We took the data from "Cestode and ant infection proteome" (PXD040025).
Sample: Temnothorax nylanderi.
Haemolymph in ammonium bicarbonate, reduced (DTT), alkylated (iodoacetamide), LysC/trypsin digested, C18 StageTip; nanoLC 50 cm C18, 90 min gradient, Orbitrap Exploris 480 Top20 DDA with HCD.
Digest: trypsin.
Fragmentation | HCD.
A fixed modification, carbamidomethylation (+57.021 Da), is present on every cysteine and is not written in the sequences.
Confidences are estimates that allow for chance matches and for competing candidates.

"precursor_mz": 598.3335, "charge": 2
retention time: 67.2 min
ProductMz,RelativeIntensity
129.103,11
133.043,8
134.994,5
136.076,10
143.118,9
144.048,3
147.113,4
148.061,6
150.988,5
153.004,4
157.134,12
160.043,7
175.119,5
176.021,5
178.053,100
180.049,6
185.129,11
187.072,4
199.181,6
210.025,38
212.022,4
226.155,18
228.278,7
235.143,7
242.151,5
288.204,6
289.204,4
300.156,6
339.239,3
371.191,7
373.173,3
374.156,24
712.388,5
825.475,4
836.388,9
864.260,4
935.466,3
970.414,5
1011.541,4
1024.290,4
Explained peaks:
* 374.156 = y_3
* 157.134 = a_2
* 185.129 = b_2
* 371.191 = b_4
* 300.156 = y_5^2+
* 148.061 = y_1
* 242.151 = b_3
* 712.388 = y_6
* 1011.541 = y_9
* 825.475 = y_7
* 339.239 = internal LPK
Shortlist: {"LAGELLPKPEQ(+0.98)": 0.99}
PTMs: deamidation on Q11
Molecular formula: C54H90N12O18
Mass error: +2.4 ppm
Share of listed intensity explained: 22%
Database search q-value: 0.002
Residues the ladder does not order: L1-A2, P7-K8, P9-E10